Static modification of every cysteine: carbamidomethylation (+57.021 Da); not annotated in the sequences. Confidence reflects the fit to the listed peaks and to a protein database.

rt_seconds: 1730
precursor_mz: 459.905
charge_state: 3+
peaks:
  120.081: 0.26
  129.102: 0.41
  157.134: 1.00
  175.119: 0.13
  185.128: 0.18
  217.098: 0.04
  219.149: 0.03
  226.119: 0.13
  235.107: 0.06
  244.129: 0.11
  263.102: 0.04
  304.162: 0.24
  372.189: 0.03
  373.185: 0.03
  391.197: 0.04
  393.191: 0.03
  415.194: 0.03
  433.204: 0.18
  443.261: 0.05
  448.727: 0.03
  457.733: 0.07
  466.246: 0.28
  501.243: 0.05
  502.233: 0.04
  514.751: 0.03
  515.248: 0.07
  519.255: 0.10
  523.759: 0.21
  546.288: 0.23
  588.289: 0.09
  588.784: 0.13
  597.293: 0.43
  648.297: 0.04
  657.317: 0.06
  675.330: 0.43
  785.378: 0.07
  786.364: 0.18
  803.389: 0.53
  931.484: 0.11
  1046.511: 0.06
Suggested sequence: AIFDKQELEER [confident]
Modified residues: none | Calculated monoisotopic mass: 1376.6936 Da | Backbone bonds with an ion: 9 of 10 | Measured neutral mass: 1376.693 Da | Order taken from the database: A1-I2
Annotation:
ion	m/z
imm. F	120.081
a2	157.134
y1	175.119
b2	185.128
int. FD-CO	235.107
int. DK	244.129
int. FD	263.102
y2	304.162
int. DKQ	372.189
int. FDK	391.197
y6-H2O^2	393.191
y3-H2O	415.194
y3	433.204
y7-NH3^2	457.733
y7^2	466.246
y8-H2O^2	514.751
y8-NH3^2	515.248
int. FDKQ	519.255
y8^2	523.759
y4	546.288
y9-H2O^2	588.289
y9-NH3^2	588.784
y9^2	597.293
y5-H2O	657.317
y5	675.330
y6-H2O	785.378
y6-NH3	786.364
y6	803.389
y7	931.484
y8	1046.511

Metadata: Experimental condition: run type: standard. Fragmentation = HCD. The sample consists of synthetic peptides.